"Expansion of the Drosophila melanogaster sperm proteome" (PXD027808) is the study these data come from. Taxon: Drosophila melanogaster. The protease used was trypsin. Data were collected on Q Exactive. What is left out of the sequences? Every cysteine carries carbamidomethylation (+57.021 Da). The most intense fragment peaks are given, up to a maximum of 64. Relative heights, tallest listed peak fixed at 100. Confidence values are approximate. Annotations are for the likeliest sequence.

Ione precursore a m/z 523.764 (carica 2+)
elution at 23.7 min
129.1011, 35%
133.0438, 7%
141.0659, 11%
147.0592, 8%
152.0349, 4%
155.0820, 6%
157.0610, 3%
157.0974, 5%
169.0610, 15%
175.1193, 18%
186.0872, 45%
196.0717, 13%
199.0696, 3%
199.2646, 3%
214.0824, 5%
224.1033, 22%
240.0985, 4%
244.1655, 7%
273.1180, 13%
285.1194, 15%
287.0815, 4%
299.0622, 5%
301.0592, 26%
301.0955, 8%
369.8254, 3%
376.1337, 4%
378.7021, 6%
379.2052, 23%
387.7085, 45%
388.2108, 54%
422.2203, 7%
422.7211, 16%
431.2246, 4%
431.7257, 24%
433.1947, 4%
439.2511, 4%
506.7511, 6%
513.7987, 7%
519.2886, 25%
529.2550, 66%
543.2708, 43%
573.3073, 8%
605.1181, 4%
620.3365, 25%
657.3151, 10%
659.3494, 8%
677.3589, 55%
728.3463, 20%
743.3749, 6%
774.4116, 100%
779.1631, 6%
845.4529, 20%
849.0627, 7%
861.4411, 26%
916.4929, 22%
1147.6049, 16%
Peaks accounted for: 175.12: y1 | 519.29: y5 | 620.34: y6 | 677.36: y7 | 774.41: y8 | 387.71: y8 2+ | 861.44: y9 | 431.22: y9 2+ | 186.09: b2 | 273.12: b3 | 659.35: y7-H2O | 378.70: y8-H2O 2+ | 422.22: y9-H2O 2+ | 169.06: b2-NH3 | 155.08: int PG
Assignment: ANSPGTGSTVR (0.99)
PTMs: none
Formula: C41H71N15O17
Intensity explained: 42%
Bond coverage: 6 of 10
Measured neutral mass: 1045.513 Da
Stretches of unproven order: A1-N2, G7-V10